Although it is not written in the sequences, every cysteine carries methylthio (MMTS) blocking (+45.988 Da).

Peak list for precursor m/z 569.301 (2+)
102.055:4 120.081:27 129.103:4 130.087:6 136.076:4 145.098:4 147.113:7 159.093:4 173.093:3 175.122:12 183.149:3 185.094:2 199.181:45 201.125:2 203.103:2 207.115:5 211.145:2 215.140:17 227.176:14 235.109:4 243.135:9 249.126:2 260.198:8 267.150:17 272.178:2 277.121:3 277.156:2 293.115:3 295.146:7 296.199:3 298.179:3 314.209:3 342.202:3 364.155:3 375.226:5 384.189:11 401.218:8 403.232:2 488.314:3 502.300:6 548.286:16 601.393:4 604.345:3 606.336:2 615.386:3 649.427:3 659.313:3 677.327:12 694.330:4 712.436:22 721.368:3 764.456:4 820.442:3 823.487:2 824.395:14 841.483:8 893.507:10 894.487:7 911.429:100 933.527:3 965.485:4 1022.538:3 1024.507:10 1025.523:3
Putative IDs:
* IISFEFPER (0.99)
Modified residues: none | Chemical formula: C54H80N12O15 | Calculated monoisotopic mass: 1136.5866 Da | Matched intensity: 57% | Bond coverage: 7 of 8 | Source protein: Threonine dehydratase, mitochondrial (ILV1, P00927) | Protein positions: 496-504 | Taxon: Saccharomyces cerevisiae | Order not shown by the fragments: P7-E8
Labelled peaks: 102.055 -> E immonium; 120.081 -> F immonium; 175.122 -> y1; 199.181 -> a2; 201.125 -> IS internal; 207.115 -> SF-28 internal; 227.176 -> b2; 235.109 -> SF internal; 249.126 -> FE-28 internal; 277.121 -> FE internal; 296.199 -> b3-18; 314.209 -> b3; 384.189 -> y3-17; 401.218 -> y3; 548.286 -> y4; 659.313 -> y5-18; 677.327 -> y5; 824.395 -> y6; 911.429 -> y7; 1024.507 -> y8

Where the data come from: The analysed material came from Saccharomyces cerevisiae. Experimental condition: material: mitochondria; method: Orbitrap Exploris 480, DDA positive mode. Peptides were produced with trypsin as the protease.